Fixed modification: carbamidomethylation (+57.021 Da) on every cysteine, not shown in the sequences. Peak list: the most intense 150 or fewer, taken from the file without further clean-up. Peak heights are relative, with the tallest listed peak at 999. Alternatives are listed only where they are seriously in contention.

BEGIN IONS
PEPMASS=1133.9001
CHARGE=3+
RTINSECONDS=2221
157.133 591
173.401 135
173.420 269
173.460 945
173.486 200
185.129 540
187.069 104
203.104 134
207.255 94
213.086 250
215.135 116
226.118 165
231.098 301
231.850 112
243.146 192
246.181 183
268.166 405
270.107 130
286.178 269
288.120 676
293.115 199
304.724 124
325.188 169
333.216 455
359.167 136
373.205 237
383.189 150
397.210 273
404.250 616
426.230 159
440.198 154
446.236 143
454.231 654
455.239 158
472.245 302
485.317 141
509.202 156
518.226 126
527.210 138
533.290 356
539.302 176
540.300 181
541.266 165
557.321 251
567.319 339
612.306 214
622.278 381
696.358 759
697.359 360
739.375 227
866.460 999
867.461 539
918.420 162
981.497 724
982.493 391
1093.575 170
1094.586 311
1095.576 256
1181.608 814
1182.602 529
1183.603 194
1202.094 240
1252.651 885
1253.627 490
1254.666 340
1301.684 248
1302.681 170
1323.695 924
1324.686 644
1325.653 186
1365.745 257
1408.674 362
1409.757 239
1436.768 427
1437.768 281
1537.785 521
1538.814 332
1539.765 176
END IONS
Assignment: ALTEGLSAQQTDEEFNKTLAASIDGIYEASVK
How sure: confident
Other contenders: none
Modifications: none; Theoretical neutral mass: 3398.6729 Da; Precursor mass error: +1.6 ppm; Bonds covered: 16 of 31; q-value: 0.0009; Neutral mass: 3398.678 Da; Stretches of unproven order: A1-L2, E4-G5, L6-K17, G25-I26, V31-K32
Fragment matches: 157.13 is a2 | 185.13 is b2 | 203.10 is TE-CO internal | 213.09 is TE-H2O internal | 231.10 is TE internal | 243.15 is NK internal | 246.18 is y2 | 268.17 is b3-H2O | 270.11 is TEG-H2O internal | 286.18 is b3 | 288.12 is TEG internal | 293.12 is YE internal | 333.22 is y3 | 397.21 is b4-H2O | 404.25 is y4 | 454.23 is b5-H2O | 472.25 is b5 | 533.29 is y5 | 567.32 is b6-H2O | 696.36 is y6 | 697.36 is y6 M+1 | 866.46 is y8 | 867.46 is y8 M+1 | 981.50 is y9 | 982.49 is y9 M+1 | 1094.59 is y10 | 1181.61 is y11 | 1182.60 is y11 M+1 | 1183.60 is y11 M+2 | 1252.65 is y12 | 1323.70 is y13 | 1436.77 is y14 | 1437.77 is y14 M+1 | 1537.79 is y15

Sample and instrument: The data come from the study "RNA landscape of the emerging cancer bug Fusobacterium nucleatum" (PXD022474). Taxonomy: Fusobacterium nucleatum subsp. nucleatum ATCC 23726. Proteins were digested with trypsin. Acquired on Orbitrap Fusion with HCD.